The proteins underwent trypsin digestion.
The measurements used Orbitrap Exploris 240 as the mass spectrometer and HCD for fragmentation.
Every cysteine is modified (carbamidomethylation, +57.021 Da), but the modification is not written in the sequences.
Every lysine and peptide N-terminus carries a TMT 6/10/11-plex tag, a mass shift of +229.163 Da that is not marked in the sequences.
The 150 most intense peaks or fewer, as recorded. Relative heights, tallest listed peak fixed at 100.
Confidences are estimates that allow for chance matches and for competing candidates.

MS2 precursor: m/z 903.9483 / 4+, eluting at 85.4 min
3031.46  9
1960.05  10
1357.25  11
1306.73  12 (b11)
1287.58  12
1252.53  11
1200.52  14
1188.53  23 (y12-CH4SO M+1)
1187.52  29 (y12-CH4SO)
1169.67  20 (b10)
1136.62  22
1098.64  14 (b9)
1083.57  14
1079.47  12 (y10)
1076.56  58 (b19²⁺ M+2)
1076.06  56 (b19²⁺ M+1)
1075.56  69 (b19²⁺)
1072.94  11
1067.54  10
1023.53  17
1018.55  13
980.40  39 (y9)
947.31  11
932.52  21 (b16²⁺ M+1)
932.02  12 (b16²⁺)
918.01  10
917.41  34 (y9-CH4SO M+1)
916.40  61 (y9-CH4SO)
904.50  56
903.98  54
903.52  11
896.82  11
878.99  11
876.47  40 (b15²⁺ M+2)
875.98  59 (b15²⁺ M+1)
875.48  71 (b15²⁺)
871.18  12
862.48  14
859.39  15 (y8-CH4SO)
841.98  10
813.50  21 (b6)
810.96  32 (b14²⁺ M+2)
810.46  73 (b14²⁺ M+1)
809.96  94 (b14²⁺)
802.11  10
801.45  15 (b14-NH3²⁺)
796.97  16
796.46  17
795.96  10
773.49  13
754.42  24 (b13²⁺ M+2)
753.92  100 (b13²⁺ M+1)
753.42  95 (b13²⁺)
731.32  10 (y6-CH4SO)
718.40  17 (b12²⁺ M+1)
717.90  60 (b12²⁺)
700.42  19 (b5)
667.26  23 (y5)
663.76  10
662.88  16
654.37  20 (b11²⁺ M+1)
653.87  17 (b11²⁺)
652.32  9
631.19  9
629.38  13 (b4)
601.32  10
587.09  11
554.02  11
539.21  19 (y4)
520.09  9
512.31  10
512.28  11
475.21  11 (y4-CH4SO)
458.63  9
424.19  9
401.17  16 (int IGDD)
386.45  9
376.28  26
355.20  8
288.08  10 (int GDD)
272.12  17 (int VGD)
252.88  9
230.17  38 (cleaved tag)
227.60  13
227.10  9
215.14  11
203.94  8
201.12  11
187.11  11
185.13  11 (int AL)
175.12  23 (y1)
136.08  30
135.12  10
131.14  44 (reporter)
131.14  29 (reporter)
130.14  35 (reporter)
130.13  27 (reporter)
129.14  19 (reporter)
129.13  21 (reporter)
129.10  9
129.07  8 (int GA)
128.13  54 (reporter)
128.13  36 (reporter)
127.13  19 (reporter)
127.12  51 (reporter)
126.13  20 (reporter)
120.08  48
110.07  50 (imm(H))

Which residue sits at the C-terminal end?
Arginine, i.e. R.

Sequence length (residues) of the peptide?
The peptide is 33 residues long.

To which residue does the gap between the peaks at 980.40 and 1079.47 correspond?
Between the peaks lies a gap of 99.07, matching valine (V), for which the residue mass is 99.07.

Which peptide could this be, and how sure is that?
SALQAIGVEAHQAIMIGDDIVGDVGGAQQCGM[+15.9949]R (confidence 99%)

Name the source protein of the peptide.
Phospholysine phosphohistidine inorganic pyrophosphate phosphatase (Lhpp, Q9D7I5), residues 197 to 229.

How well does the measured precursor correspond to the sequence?
The theoretical m/z is 903.9497, which gives an error of -1.6 ppm.

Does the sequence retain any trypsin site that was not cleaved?
Zero missed sites.

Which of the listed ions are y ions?
y1, y4, y5, y9 and y10.